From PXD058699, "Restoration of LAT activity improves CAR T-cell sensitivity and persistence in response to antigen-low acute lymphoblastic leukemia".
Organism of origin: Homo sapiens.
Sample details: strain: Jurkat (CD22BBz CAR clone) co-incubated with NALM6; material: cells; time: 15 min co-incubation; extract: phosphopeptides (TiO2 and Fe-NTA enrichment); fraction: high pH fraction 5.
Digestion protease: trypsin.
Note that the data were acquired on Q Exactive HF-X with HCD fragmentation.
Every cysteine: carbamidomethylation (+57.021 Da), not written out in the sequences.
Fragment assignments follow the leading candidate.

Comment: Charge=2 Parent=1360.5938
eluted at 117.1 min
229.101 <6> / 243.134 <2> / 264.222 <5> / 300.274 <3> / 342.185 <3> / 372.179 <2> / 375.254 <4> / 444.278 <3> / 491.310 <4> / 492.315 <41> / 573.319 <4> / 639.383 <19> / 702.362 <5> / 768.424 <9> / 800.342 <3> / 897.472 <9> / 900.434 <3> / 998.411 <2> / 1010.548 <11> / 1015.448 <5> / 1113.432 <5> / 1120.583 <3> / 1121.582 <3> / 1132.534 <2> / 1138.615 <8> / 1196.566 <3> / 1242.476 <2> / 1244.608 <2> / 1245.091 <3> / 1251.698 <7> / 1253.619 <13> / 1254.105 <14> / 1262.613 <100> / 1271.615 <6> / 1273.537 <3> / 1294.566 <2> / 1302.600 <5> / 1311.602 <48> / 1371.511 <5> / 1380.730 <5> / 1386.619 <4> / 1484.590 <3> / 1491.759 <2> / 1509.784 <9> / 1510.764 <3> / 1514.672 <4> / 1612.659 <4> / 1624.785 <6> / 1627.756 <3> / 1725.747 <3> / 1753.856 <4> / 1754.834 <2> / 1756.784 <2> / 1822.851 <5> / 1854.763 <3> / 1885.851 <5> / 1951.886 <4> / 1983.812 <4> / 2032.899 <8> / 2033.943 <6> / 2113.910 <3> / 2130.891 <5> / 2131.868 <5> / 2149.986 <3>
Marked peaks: 229.101 = internal-PM | 243.134 = internal-EL | 264.222 = y2 | 342.185 = internal-PML | 372.179 = internal-EEL | 375.254 = b3 | 444.278 = b4-H3PO4 | 492.315 = y4 | 573.319 = b5-H3PO4 | 639.383 = y5 | 702.362 = b6-H3PO4 | 768.424 = y6 | 800.342 = b6 | 897.472 = y7 | 998.411 = b8-H3PO4 | 1010.548 = y8 | 1113.432 = b9-H3PO4 | 1121.582 = y9-NH3 | 1138.615 = y9 | 1242.476 = b10-H3PO4 | 1251.698 = y10 | 1311.602 = prec-H3PO4²⁺ | 1371.511 = b11-H3PO4 | 1380.730 = y11 | 1484.590 = b12-H3PO4 | 1491.759 = y12-H2O | 1509.784 = y12 | 1612.659 = b13-H3PO4 | 1725.747 = b14-H3PO4 | 1753.856 = y14 | 1822.851 = y15-H3PO4 | 1854.763 = b15-H3PO4 | 1983.812 = b16-H3PO4 | 2130.891 = b17-H3PO4
Proposed sequence: K[Label:2H(4)]ELS[Phospho]EES[Phospho]EDEELQLEEFPMLK[Label:2H(4)]
Certainty: 99%
Modified residues: a SILAC label on K1, phosphorylation on S4, phosphorylation on S7 and a SILAC label on K21
Molecular formula: C110H168[2H]8N24O49P2S
Calculated mass: 2719.1716 Da
Mass error: +0.5 ppm
Cleavages seen: 13 of 20
Observed mass: 2719.173 Da